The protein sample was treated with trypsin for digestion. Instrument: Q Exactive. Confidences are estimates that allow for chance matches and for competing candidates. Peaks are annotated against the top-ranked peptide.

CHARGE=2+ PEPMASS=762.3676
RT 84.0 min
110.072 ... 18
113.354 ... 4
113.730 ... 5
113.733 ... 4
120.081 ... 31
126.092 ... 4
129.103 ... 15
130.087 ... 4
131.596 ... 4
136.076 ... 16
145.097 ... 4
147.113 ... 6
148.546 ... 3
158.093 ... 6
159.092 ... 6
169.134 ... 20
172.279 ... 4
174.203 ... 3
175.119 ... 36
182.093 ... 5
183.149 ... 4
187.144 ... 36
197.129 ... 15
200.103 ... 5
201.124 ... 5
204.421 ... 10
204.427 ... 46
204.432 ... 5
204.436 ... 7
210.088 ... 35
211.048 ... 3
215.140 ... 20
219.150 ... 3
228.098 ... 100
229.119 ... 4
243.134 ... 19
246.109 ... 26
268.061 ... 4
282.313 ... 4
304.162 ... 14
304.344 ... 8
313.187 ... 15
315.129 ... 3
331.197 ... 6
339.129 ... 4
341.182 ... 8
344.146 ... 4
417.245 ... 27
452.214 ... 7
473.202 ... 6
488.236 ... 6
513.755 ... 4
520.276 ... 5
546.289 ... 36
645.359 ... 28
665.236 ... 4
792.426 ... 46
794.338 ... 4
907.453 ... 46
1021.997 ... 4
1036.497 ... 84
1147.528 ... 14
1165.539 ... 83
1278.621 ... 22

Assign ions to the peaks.
175.12: y1+ +R, 304.16: y2+ +E, 417.25: y3+ +L, 546.29: y4+ +E, 645.36: y5+ +V, 792.43: y6+ +F, 907.45: y7+ +D, 1036.50: y8+ +E, 1165.54: y9+ +E, 1278.62: y10+ +L, 246.11: b3+ +GST, 488.24: b5+ +LE, 158.09: y1-NH3+, 1147.53: y9-H2O+, 228.10: b3-H2O+, 341.18: b4-H2O+, 187.14: internal TL-CO, 197.13: internal TL-H2O, 201.12: internal VE-CO, 215.14: internal TL, 229.12: internal VE, 243.13: internal LE, 120.08: immonium F

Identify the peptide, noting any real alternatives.
GSTLEEDFVELER
Confidence: 0.99